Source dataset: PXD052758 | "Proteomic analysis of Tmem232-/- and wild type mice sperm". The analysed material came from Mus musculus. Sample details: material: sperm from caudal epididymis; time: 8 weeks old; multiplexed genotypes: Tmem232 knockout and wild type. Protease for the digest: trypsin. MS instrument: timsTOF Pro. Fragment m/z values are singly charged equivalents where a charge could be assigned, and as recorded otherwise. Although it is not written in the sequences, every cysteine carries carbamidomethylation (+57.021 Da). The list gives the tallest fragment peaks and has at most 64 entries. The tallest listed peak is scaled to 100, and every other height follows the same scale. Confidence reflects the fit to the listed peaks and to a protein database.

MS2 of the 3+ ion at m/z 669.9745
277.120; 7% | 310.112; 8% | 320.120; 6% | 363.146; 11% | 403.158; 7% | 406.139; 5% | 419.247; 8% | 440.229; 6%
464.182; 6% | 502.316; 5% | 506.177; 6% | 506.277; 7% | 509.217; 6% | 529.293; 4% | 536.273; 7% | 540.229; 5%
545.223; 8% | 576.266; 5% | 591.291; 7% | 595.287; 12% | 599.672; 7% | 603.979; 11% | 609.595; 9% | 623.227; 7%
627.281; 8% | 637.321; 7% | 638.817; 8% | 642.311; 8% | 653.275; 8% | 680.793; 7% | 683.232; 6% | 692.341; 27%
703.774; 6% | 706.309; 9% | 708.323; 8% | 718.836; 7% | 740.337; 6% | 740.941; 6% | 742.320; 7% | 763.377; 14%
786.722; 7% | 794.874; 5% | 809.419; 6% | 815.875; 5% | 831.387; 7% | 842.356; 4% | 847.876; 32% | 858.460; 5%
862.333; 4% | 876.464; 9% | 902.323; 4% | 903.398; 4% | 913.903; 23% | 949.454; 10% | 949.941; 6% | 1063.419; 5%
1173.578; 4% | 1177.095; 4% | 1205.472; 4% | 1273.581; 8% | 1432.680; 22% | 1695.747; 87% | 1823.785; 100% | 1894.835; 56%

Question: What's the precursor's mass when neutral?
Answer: 2006.902 Da, where the mass equals 3 times (m/z − 1.00728).

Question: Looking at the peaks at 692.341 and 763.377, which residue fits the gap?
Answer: That is a gap of 71.036, so it matches alanine (A) (residue mass 71.037).

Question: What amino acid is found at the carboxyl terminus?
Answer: Arginine (R)

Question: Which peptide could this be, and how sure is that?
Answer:
* LAEN[Deamidated]FCVCHLATGDMLR | strong, 95%

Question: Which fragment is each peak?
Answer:
- 1823.785: y15
- 1894.835: y16
- 847.876: y14^2
- 692.341: y6
- 763.377: y7
- 876.464: y8
- 419.247: y3
- 708.323: y12-NH3^2
- 591.291: y5
- 576.266: b5
- 858.460: y8-H2O
- 903.398: y15-H2O^2

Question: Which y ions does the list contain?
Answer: y3, y5, y6, y7, y8, y14, y15 and y16.

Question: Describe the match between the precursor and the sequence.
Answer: m/z calculated: 669.9744. Resulting error: +0.2 ppm.